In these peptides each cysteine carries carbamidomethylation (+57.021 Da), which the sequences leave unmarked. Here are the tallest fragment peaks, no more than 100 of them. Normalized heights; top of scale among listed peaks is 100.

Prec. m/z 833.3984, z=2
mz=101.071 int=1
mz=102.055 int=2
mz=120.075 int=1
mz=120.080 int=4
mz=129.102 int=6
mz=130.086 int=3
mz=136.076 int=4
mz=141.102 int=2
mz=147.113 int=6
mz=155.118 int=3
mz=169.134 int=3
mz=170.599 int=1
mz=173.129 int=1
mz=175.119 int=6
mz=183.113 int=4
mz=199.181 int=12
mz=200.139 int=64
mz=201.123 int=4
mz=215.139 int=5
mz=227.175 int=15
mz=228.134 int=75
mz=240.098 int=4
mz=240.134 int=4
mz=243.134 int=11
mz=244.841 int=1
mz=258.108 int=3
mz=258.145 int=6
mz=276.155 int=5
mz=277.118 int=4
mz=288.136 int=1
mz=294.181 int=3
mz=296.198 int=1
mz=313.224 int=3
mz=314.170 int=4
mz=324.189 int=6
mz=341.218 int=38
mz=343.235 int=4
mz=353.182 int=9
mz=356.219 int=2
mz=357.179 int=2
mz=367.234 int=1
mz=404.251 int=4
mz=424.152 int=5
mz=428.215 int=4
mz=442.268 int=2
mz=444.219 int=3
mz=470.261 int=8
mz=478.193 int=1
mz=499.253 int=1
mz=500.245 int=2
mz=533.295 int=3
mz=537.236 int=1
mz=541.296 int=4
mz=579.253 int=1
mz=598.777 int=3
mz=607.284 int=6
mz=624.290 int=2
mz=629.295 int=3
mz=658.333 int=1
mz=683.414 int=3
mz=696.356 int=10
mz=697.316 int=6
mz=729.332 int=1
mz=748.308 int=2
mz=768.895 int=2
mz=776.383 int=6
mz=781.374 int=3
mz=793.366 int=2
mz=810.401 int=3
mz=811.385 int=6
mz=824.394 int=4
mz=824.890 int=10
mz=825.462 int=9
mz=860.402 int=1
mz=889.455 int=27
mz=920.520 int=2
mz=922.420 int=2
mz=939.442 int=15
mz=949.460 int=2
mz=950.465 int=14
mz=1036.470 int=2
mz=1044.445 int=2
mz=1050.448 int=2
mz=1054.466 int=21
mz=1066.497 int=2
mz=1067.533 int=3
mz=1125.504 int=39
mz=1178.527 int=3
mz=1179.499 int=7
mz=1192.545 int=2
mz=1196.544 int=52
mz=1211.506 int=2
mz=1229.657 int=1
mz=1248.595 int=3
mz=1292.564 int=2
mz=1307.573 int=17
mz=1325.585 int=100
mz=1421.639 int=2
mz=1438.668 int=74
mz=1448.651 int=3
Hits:
1) NLIEAADQDYEKEK (confidence 0.99)
PTMs: none
Chemical formula: C71H112N18O28
Share of listed intensity explained: 76%
Order not fixed by the main ion series: none
Fragment annotation: 101.07 imm Q, 102.06 imm E, 129.10 y1-H2O+, 130.09 y1-NH3+, 136.08 imm Y, 147.11 y1+, 199.18 internal-LI-CO, 200.14 a2+, 215.14 internal-IE-CO, 227.18 internal-LI, 228.13 b2+, 243.13 internal-IE, 258.11 internal-AAD, 258.15 y2-H2O+, 276.16 y2+, 313.22 a3+, 314.17 internal-IEA, 324.19 b3-NH3+, 341.22 b3+, 356.22 internal-LIE, 404.25 y3+, 442.27 a4+, 470.26 b4+, 533.30 y4+, 541.30 b5+, 598.78 y10++, 696.36 y5+, 776.38 y13++, 793.37 y6-H2O+, 811.39 y6+, 824.39 p-H2O++, 824.89 p-NH3++, 922.42 y7-NH3+, 939.44 y7+, 1054.47 y8+, 1125.50 y9+, 1178.53 y10-H2O+, 1196.54 y10+, 1307.57 y11-H2O+, 1325.59 y11+, 1421.64 y12-NH3+, 1438.67 y12+

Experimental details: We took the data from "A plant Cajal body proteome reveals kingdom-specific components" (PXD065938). Organism(s): Nicotiana benthamiana. Sample details: material: leaf nuclear fractions and isolated Cajal bodies; extract: fluorescence-activated sorted nuclei and particles, crosslink reversed; method: label-free, Orbitrap Exploris 480, top20 HCD; pooled peak list. Digest: trypsin. The peak lists were processed by MaxQuant, which moves fragments of known charge to their 1+ m/z.